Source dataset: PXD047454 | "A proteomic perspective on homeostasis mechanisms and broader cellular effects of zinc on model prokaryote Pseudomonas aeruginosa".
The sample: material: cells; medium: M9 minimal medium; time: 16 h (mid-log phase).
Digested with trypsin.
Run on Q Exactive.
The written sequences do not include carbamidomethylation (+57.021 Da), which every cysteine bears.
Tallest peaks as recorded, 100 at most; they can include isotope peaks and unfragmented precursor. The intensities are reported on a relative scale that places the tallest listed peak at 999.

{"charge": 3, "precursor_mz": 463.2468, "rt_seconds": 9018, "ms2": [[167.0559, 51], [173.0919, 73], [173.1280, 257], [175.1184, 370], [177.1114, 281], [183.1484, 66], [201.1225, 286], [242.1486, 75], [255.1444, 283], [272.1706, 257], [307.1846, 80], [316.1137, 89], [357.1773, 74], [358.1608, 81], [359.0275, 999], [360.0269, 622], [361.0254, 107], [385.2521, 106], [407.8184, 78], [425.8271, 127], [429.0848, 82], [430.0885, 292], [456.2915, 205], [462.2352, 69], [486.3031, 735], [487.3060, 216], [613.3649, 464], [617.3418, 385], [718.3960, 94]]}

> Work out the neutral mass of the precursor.
1386.719 Da, the result of (m/z minus 1.00728) times 3.

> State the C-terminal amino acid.
Arginine, i.e. R.

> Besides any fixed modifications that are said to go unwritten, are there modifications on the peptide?
No modifications to list.

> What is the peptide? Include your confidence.
AGLAEDLTMTLPR (0.99)

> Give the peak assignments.
175.1184 (y1), 242.1486 (b3), 255.1444 (y2-NH3), 272.1706 (y2), 316.1137 (internal AED), 358.1608 (internal EDL), 385.2521 (y3), 486.3031 (y4), 487.3060 (y4 M+1), 617.3418 (y5), 718.3960 (y6)

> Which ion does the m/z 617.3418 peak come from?
The peak at m/z 617.3418 is assigned to y5, which represents the last 5 residues (MTLPR), charge 1+.

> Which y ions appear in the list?
y1, y2, y3, y4, y5 and y6.

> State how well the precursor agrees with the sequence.
The calculated value is m/z 463.2465, and the resulting error is +0.6 ppm.

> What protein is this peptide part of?
serine-type D-Ala-D-Ala carboxypeptidase (dacC, G3XD74), residues 303 to 315.